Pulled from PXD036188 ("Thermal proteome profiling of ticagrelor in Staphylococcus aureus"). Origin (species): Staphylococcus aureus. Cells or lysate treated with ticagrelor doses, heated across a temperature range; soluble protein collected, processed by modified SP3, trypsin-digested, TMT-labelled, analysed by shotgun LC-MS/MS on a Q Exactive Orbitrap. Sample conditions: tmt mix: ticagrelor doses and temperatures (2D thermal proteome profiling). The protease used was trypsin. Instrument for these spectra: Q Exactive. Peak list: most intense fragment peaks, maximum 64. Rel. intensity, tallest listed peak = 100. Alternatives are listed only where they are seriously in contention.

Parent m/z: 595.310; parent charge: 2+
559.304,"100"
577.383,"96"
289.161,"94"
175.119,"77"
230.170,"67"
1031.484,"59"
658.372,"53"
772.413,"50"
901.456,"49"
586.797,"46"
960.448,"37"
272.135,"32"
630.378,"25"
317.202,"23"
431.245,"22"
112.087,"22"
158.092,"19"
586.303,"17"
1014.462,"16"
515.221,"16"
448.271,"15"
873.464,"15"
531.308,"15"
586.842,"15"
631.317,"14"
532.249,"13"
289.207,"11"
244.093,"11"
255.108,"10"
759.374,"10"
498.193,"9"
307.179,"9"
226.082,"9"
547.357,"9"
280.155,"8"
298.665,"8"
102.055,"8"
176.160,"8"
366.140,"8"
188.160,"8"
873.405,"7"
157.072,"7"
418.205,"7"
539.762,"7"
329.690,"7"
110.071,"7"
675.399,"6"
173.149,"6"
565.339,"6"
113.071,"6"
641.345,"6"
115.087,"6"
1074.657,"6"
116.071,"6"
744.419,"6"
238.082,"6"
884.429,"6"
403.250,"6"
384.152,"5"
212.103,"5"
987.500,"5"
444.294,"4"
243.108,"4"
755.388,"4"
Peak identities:
  175.119 y1 +R
  289.161 y2 +N
  418.205 y3 +E
  532.249 y4 +N
  631.317 y5 +V
  759.374 y6 +Q
  317.202 b1 +(+229.16)-S
  431.245 b2 +N
  559.304 b3 +Q
  658.372 b4 +V
  772.413 b5 +N
  901.456 b6 +E
  158.092 y1-NH3
  272.135 y2-NH3
  515.221 y4-NH3
  641.345 b4-NH3
  755.388 b5-NH3
  884.429 b6-NH3
  289.207 a1
  403.250 a2
  531.308 a3
  630.378 a4
  744.419 a5
  873.464 a6
  586.303 precursor-H2O++
  586.797 precursor-NH3++
  226.082 NE-H2O internal
  243.108 NQ internal
  244.093 NE internal
  102.055 imm. E
  112.087 imm. R-NH3
  230.170 tag ion
Interpretation: (+229.16)-SNQVNENR (0.99)
Modified residues: a TMT 6/10/11-plex tag on the N-terminus; Chemical formula: C44[13C]4H81N16[15N]O18; Share of listed intensity explained: 67%; Bond coverage: 7 of 7; Precursor neutral mass: 1188.605 Da